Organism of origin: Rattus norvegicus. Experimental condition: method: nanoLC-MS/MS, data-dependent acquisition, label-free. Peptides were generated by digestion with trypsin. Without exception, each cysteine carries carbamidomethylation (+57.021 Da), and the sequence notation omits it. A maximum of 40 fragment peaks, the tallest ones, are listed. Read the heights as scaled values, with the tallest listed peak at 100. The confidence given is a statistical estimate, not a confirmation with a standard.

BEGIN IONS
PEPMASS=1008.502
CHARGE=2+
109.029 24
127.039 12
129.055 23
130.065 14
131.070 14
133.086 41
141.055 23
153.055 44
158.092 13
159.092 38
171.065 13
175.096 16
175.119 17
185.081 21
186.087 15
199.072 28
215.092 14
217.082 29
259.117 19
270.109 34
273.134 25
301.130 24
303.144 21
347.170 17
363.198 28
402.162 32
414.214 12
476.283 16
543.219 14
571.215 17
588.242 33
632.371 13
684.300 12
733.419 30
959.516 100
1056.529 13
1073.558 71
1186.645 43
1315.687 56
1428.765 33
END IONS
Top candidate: DTANWLEINPETGVISTR
Match confidence: firm, 99%
Mods: none | Intensity explained: 69% | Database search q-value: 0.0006 | Protein's organism: Rattus norvegicus | Residues the ladder does not order: D1-T2, A3-N4, P10-E11, G13-V14, S16-T17
Explained peaks: y1-NH3 at 158.092 | imm W at 159.092 | y1 at 175.119 | AN internal at 186.087 | b2-H2O at 199.072 | b2 at 217.082 | b3-H2O at 270.109 | NW-CO internal at 273.134 | NW internal at 301.130 | y3 at 363.198 | b4 at 402.162 | NWL internal at 414.214 | y4 at 476.283 | b5-NH3 at 571.215 | b5 at 588.242 | y6 at 632.371 | b6-NH3 at 684.300 | y7 at 733.419 | y9 at 959.516 | y10-NH3 at 1056.529 | y10 at 1073.558 | y11 at 1186.645 | y12 at 1315.687 | y13 at 1428.765